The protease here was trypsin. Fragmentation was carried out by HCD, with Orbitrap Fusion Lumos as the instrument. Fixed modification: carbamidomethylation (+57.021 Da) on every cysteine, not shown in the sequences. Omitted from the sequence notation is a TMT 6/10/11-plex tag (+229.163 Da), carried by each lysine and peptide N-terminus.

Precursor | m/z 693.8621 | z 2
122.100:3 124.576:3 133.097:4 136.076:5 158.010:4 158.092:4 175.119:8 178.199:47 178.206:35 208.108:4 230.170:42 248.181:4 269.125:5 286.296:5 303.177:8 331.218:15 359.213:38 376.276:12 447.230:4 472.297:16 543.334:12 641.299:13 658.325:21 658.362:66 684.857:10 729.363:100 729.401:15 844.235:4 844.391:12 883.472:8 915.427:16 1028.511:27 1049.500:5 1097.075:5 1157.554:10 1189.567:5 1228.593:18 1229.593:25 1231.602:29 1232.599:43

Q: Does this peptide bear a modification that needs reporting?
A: No, none.

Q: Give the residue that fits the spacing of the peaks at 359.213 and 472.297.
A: Gap of 113.084 observed, consistent with residue mass 113.084 for leucine or isoleucine (L/I).

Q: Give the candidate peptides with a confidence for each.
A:
* ELADAPGGGGGTR - 0.99

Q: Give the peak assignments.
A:
729.363  y9
658.362  b4
230.170  cleaved tag
359.213  b1
1028.511  y12
658.325  y8
915.427  y11
472.297  b2
729.401  b5
331.218  a1
641.299  y8-NH3
543.334  b3
844.391  y10
684.857  prec-H2O++
175.119  y1
883.472  b7
269.125  int PGGG
158.092  y1-NH3
447.230  y5

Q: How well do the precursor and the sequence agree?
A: The error is -0.4 ppm, given a calculated m/z of 693.8624.